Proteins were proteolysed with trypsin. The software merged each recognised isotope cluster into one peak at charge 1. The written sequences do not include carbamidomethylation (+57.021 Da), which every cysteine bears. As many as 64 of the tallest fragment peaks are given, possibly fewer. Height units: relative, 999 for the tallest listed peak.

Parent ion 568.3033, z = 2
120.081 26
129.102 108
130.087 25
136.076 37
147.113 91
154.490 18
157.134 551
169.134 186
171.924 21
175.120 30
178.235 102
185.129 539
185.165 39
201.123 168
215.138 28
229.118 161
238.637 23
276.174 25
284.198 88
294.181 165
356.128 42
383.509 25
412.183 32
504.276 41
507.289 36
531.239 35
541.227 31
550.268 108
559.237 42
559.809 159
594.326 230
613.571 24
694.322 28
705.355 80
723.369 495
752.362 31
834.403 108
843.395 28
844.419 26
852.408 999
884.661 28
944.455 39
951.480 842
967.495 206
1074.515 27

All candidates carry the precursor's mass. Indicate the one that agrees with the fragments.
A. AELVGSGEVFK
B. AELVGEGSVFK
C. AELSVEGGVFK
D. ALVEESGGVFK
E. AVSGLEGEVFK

Which one? D, ALVEESGGVFK.

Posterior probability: 0.99
Peak annotations:
120.081	immonium F
129.102	y1-18
130.087	y1-17
147.113	y1
157.134	a2
185.129	b2
201.123	VE-28 internal
229.118	VE internal
284.198	b3
294.181	y2
507.289	y5
594.326	y6
705.355	y7-18
723.369	y7
834.403	y8-18
852.408	y8
951.480	y9